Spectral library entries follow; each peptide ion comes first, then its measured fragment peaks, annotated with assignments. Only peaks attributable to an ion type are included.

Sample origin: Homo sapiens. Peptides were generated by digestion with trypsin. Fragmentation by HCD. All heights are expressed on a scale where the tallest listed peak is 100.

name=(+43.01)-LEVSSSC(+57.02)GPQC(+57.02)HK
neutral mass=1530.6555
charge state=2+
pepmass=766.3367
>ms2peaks
102.055 8% immonium E
110.071 10% immonium H
129.102 76% a1+
130.086 12% y1-NH3+
147.113 27% y1+
157.097 93% b1+
187.107 10% int VS
284.170 13% y2+
286.140 100% b2+
357.212 9% a3+
385.210 33% b3+
444.200 17% y3+
454.227 5% b4-H2O+
472.239 12% b4+
530.717 11% y9++
574.234 25% y10++
623.771 20% y11++
669.312 20% y5+
688.290 19% y12++
726.337 51% y6+
757.826 5% precursor-NH3++
886.365 23% y7+
973.401 24% y8+
1060.432 40% y9+
1147.462 87% y10+
1246.532 19% y11+
$$$$
Reliability: 0.99

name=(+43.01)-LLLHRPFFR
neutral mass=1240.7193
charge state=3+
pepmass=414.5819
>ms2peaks
120.081 9% immonium F
129.102 35% a1+
157.097 19% b1+
157.108 3% y1-H2O+
158.092 3% y1-NH3+
175.119 17% y1+
199.181 66% int LL-CO
223.155 3% int LH-CO
227.176 13% int LL
251.150 7% int LH
270.181 5% b2+
287.162 4% y6+++
294.168 5% int HR
322.187 33% y2+
324.856 4% y7+++
361.708 12% y5++
407.251 4% int LHR
421.725 29% y6-NH3++
430.238 67% y6++
469.256 40% y3+
478.266 12% y7-NH3++
486.780 100% y7++
534.808 8% y8-NH3++
543.322 95% y8++
549.281 4% y4-NH3+
566.309 50% y4+
705.384 13% y5-NH3+
842.442 9% y6-NH3+
$$$$
Reliability: 0.99

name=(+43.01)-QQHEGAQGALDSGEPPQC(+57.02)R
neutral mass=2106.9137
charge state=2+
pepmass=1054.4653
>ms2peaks
172.072 6% b1+
175.119 8% y1+
249.098 7% int HE-H2O
267.109 10% int HE
300.130 6% b2+
395.167 6% int QHE
409.194 9% a3+
420.162 9% b3-NH3+
437.189 14% b3+
523.226 8% y9++
549.205 8% b4-NH3+
560.261 10% y4+
566.231 16% b4+
606.226 6% b5-NH3+
623.251 10% b5+
640.287 19% y5-NH3+
657.313 100% y5+
694.289 8% b6+
822.348 6% b7+
904.901 9% y17++
905.404 16% y17++ iso1
930.410 30% y8+
1045.437 10% y9+
1158.518 9% y10+
1286.576 18% y12+
1287.580 22% y12+ iso1
1414.643 6% y13+
1434.578 7% b14-NH3+
1451.612 7% b14+
1452.610 8% b14+ iso1
1485.669 6% y14+
1486.683 9% y14+ iso1
1542.695 23% y15+
1671.744 10% y16+
$$$$
Reliability: 0.99